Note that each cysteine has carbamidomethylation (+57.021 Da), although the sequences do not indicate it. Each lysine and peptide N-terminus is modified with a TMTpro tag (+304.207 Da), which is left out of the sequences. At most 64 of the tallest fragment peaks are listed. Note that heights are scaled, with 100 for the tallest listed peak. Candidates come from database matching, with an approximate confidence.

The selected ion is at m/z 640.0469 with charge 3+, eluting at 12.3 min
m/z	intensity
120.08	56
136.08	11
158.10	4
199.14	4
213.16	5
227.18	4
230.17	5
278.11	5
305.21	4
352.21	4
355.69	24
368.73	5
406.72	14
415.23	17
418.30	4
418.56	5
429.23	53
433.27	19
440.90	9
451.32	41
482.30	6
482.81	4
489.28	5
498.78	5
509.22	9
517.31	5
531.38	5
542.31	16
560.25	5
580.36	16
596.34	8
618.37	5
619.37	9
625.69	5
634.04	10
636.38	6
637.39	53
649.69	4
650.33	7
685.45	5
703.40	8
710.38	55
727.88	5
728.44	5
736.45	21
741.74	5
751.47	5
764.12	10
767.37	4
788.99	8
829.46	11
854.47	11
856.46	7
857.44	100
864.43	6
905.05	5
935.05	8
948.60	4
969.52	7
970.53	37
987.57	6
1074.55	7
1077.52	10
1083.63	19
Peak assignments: y1 +K at 451.32, y2 +E at 580.36, y3 +G at 637.39, y4 +V at 736.45, y4++ at 368.73, y6 +LV at 948.60, b1 +Q at 433.27, b2 +Y at 596.34, b3 +N at 710.38, b4 +F at 857.44, b5 +I at 970.53, b6 +L at 1083.63, y3-H2O at 619.37, a4 at 829.46, precursor-H2O+++ at 634.04, int VV at 199.14, int LV at 213.16, int IL at 227.18, int YN at 278.11, imm. F at 120.08, imm. Y at 136.08, intact tag at 305.21
Possible peptides:
1. QYNFILVVGEK (confidence 99%)
Modified residues: only the fixed ones; Chemical formula: C78[13C]14H146N16[15N]4O23; Calculated monoisotopic mass: 1917.1221 Da; Share of listed intensity explained: 59%; Bonds covered: 10 of 10; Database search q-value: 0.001; Stretches of unproven order: none

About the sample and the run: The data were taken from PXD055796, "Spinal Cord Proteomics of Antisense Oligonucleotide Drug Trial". Sample source (organism): Homo sapiens. Recorded for this sample: run type: fraction series; material: spinal cord tissue; extract: high-pH reversed-phase peptide fraction; fraction: 24. Protease used: trypsin. Instrument: Orbitrap Astral; fragmentation: HCD.